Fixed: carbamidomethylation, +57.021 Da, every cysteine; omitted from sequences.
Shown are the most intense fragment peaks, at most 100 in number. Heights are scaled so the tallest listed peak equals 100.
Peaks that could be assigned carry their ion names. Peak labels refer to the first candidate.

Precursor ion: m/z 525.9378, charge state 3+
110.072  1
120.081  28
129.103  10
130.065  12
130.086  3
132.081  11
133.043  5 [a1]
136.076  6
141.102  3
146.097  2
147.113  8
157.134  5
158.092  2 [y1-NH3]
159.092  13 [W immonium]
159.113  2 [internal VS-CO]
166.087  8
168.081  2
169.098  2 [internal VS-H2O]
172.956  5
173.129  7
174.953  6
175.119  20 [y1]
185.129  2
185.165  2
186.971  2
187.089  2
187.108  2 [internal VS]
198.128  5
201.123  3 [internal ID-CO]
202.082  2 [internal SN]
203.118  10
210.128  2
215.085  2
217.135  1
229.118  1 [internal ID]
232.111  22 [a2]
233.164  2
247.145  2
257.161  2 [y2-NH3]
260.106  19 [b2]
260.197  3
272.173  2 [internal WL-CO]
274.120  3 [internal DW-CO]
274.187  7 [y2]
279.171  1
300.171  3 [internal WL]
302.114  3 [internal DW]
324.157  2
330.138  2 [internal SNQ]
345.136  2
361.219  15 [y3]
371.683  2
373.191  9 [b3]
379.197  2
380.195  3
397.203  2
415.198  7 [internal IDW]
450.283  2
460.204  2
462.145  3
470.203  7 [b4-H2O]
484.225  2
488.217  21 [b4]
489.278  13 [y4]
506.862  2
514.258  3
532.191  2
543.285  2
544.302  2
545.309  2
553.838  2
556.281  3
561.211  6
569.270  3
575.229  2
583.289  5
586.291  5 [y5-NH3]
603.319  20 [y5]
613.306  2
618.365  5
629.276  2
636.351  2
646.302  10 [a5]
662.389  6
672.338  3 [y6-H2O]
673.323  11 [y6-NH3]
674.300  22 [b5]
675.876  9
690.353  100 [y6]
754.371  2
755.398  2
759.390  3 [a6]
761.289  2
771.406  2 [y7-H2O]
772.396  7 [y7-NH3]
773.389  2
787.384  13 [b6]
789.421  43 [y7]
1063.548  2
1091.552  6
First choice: CVIDWLVSNQSVR
Confidence: very high, 99%
PTMs: only the fixed ones | Elemental formula: C68H110N20O21S | Calculated mass: 1574.7875 Da | Mass error: +2.6 ppm | From protein: Pleckstrin (PLEK, P08567) | Residues: 160-172

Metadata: The sample was obtained from Homo sapiens. Sample details: material: peripheral blood mononuclear cell nuclear extract; treatment: none (nuclear proteome); extract: nuclear extract, FASP digest; method: label-free, UPS2 spike-in. Fragmented using HCD.